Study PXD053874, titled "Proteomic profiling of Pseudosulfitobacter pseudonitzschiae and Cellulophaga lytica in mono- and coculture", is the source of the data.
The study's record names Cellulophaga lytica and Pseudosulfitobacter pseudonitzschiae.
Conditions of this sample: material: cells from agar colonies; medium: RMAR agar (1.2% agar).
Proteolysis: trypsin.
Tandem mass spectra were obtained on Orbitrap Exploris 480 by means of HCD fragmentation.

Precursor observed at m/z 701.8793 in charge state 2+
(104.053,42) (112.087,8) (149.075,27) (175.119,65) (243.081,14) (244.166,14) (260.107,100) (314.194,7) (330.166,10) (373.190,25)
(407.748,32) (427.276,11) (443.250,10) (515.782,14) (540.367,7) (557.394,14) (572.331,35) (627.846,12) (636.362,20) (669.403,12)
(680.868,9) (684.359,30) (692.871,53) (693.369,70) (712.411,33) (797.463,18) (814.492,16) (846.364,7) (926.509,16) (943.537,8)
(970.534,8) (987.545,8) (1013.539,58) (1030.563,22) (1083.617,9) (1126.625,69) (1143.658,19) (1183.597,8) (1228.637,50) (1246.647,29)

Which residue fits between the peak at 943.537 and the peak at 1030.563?
Delta = 87.026; match: serine (S) (residue mass 87.032).

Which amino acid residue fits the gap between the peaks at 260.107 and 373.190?
The interval measures 113.083 and matches leucine or isoleucine (L/I), residue mass 113.084.

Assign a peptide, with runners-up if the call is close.
1) MQLSEQEIIRR, very high

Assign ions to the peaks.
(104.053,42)[imm(M)] (112.087,8)[imm(R-17)] (149.075,27)[?] (175.119,65)[y(1)] (243.081,14)[b(2)-17] (244.166,14)[?] (260.107,100)[b(2)] (314.194,7)[y(2)-17] (330.166,10)[LSE internal] (373.190,25)[b(3)]
(407.748,32)[y(6)^2] (427.276,11)[y(3)-17] (443.250,10)[?] (515.782,14)[y(8)^2] (540.367,7)[y(4)-17] (557.394,14)[y(4)] (572.331,35)[y(9)^2] (627.846,12)[y(10)-17^2] (636.362,20)[y(10)^2] (669.403,12)[y(5)-17]
(680.868,9)[?] (684.359,30)[?] (692.871,53)[parent-18^2] (693.369,70)[parent-17^2] (712.411,33)[?] (797.463,18)[y(6)-17] (814.492,16)[y(6)] (846.364,7)[b(7)] (926.509,16)[y(7)-17] (943.537,8)[y(7)]
(970.534,8)[?] (987.545,8)[?] (1013.539,58)[y(8)-17] (1030.563,22)[y(8)] (1083.617,9)[?] (1126.625,69)[y(9)-17] (1143.658,19)[y(9)] (1183.597,8)[?] (1228.637,50)[b(10)] (1246.647,29)[?]

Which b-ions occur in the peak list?
b2, b3, b7 and b10.

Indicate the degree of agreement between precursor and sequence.
Taking 701.8772 as the calculated m/z, the error equals +3.0 ppm.

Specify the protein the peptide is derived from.
Lysine--tRNA ligase (lysS, F0RBA9, Cellulophaga lytica), residues 1 to 11.